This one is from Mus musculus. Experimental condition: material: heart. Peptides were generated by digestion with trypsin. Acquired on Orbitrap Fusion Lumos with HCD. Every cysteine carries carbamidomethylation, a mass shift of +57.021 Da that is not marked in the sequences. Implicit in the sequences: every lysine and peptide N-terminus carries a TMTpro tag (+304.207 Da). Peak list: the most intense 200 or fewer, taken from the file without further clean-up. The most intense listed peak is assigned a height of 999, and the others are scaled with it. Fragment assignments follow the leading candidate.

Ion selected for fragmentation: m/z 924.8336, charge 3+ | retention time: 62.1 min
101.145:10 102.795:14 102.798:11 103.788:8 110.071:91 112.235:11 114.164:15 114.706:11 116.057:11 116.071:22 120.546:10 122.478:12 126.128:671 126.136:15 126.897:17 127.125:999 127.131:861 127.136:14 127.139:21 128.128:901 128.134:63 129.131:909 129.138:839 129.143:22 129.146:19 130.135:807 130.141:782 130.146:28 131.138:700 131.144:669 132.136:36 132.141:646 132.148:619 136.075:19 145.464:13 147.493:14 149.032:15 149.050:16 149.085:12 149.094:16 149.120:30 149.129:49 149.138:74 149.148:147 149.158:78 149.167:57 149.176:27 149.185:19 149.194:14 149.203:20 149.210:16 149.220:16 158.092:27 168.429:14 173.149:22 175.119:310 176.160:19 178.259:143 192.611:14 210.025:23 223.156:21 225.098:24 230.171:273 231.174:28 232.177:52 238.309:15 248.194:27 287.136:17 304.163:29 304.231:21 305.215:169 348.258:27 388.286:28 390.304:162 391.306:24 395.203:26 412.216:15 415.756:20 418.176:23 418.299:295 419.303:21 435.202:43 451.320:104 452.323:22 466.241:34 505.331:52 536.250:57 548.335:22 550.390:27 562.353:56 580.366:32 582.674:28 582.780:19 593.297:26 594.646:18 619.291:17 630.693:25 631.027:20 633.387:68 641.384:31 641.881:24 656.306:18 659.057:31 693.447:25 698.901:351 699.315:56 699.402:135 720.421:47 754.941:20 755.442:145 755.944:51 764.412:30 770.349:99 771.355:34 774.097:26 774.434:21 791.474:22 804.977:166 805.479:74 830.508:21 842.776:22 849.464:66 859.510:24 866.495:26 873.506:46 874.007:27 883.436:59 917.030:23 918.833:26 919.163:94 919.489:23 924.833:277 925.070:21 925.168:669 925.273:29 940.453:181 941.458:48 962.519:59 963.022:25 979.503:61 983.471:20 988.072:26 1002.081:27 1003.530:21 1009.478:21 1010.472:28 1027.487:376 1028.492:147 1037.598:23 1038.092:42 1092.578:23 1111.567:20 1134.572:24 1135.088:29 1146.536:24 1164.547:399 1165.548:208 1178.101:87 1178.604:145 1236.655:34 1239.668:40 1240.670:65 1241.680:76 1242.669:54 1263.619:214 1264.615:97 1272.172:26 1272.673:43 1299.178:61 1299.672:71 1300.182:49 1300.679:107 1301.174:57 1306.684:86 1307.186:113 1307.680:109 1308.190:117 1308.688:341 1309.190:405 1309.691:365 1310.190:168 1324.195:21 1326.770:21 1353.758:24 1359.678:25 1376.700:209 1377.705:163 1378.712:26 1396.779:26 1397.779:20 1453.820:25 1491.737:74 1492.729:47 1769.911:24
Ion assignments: 175.119 y1, 304.163 y2, 435.202 y3, 536.250 y4, 699.315 y5, 770.349 y6, 883.436 y7, 940.453 y8, 1027.487 y9, 1164.547 y10, 582.780 y10(2+), 1263.619 y11, 1376.700 y12, 1491.737 y13, 962.519 y14(2+), 1178.101 y19(2+), 418.299 b1, 505.331 b2, 562.353 b3, 633.387 b4, 720.421 b5, 849.464 b6, 641.384 b7(2+), 698.901 b8(2+), 755.442 b9(2+), 804.977 b10(2+), 873.506 b11(2+), 917.030 b12(2+), 1002.081 b14(2+), 1037.598 b15(2+), 158.092 y1-NH3, 287.136 y2-NH3, 418.176 y3-NH3, 1009.478 y9-H2O, 1146.536 y10-H2O, 1359.678 y12-NH3, 390.304 a1, 918.833 parent-H2O(3+), 919.163 parent-NH3(3+), 924.833 parent(3+), 225.098 internal HS, 395.203 internal HSGL, 548.335 internal KD, 764.412 internal SEKD, 110.071 imm. H, 136.075 imm. Y, 305.215 whole tag, 126.128 reporter, 126.136 reporter, 127.125 reporter, 127.131 reporter, 127.136 reporter, 127.139 reporter, 128.128 reporter, 128.134 reporter, 129.131 reporter, 129.138 reporter, 129.143 reporter, 129.146 reporter, 130.135 reporter, 130.141 reporter, 130.146 reporter, 131.138 reporter, 131.144 reporter, 132.136 reporter, 132.141 reporter, 132.148 reporter, 391.306 a1 M+1, 419.303 b1 M+1, 641.881 b7(2+) M+1, 699.402 b8(2+) M+1, 755.944 b9(2+) M+1, 771.355 y6 M+1, 805.479 b10(2+) M+1, 874.007 b11(2+) M+1, 919.489 parent-NH3(3+) M+1, 925.168 parent(3+) M+1, 941.458 y8 M+1, 963.022 y14(2+) M+1, 1028.492 y9 M+1, 1038.092 b15(2+) M+1, 1165.548 y10 M+1, 1178.604 y19(2+) M+1, 1264.615 y11 M+1, 1377.705 y12 M+1, 1378.712 y12 M+2, 1492.729 y13 M+1
First choice: ISGASEKDIVHSGLAYTMER, high
Modified residues: only the fixed ones
Molecular formula: C108[13C]14H200N28[15N]4O38S
Error: +0.6 ppm
Matched intensity: 77%
Protein match: Glutamate dehydrogenase 1, mitochondrial (Glud1, P26443)
Residues: 497-516
Organism: Mus musculus
Precursor neutral mass: 2771.479 Da